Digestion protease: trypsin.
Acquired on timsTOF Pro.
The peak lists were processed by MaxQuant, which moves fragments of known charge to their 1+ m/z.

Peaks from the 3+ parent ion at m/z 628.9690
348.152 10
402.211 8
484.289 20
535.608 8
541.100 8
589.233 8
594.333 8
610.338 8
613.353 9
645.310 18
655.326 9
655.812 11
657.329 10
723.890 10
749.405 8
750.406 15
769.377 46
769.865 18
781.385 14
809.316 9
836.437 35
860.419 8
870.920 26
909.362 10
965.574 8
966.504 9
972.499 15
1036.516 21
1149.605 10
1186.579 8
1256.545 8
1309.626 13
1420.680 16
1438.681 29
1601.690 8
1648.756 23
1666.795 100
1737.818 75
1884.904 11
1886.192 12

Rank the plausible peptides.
{"FAEVEC[+57.0215]LAESHQHLSK": "near certain, 99%"}

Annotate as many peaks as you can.
y4 = 484.289, y6 = 749.405, y7 = 836.437, y9 = 1036.516, y10 = 1149.605, y11 = 1309.626, y11++ = 655.326, y12 = 1438.681, y13++ = 769.377, y14 = 1666.795, y15 = 1737.818, b3 = 348.152, y5-H2O = 594.333, y12-H2O = 1420.680, y14-H2O = 1648.756, y15-H2O++ = 860.419, precursor = 1884.904

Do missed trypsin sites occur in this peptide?
No site was missed.

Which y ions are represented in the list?
y4, y6, y7, y9, y10, y11, y12, y13, y14 and y15.